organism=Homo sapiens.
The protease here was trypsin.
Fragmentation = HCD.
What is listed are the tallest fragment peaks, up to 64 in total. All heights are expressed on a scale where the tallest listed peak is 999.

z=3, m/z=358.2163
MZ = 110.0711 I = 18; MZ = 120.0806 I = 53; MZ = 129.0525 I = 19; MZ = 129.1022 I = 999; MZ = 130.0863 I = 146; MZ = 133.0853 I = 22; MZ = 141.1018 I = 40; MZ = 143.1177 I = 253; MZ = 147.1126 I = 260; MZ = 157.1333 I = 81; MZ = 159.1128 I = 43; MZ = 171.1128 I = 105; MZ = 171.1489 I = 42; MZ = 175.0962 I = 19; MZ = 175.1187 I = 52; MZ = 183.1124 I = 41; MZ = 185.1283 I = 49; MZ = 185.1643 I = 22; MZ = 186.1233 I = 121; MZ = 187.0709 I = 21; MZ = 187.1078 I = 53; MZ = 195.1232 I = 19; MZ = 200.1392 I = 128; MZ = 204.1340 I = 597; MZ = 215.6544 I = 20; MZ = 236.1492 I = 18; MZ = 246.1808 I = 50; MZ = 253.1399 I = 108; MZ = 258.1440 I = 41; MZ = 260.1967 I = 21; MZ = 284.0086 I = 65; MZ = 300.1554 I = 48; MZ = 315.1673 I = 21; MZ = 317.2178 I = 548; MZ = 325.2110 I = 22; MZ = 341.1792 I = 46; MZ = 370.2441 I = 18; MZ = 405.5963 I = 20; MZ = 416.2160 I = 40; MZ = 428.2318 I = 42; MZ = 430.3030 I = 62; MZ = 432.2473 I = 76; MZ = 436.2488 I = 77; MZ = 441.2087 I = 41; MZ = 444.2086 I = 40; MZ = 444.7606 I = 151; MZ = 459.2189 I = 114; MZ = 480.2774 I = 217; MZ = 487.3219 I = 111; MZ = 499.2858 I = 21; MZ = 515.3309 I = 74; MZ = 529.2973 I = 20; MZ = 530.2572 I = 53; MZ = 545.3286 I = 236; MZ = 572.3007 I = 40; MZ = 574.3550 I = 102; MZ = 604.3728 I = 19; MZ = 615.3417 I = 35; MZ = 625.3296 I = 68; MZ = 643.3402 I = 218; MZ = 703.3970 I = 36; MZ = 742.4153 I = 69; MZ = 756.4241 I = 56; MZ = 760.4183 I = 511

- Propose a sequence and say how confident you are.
  LAKGESGILGK
Confidence in the match: high, 99%

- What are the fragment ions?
  129.1022 [y1-H2O], 204.1340 [y2], 317.2178 [y3], 760.4183 [y8], 147.1126 [y1], 143.1177 [GI-CO internal], 643.3402 [b7], 480.2774 [y10^2], 444.7606 [y9^2], 130.0863 [y1-NH3], 200.1392 [AK internal], 186.1233 [y2-H2O], 487.3219 [y5], 171.1128 [GI internal], 574.3550 [y6], 157.1333 [a2], 436.2488 [y9-NH3^2], 742.4153 [y8-H2O], 625.3296 [b7-H2O], 430.3030 [y4], 756.4241 [b8], 187.1078 [y2-NH3], 185.1283 [b2], 159.1128 [y3^2], 258.1440 [SGI internal], 703.3970 [y7], 615.3417 [a7], 187.0709 [GE internal], 315.1673 [KGE internal], 499.2858 [b5], 215.6544 [y4^2], 370.2441 [b4]

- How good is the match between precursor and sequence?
  Theory gives m/z 358.2169; the error is then -1.6 ppm.

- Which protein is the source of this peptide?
  U4/U6 small nuclear ribonucleoprotein Prp4 (PRPF4, O43172), residues 43 to 53.

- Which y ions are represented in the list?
  y1, y2, y3, y4, y5, y6, y7, y8, y9 and y10.

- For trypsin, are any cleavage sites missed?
  The number of missed sites is 1: after K3.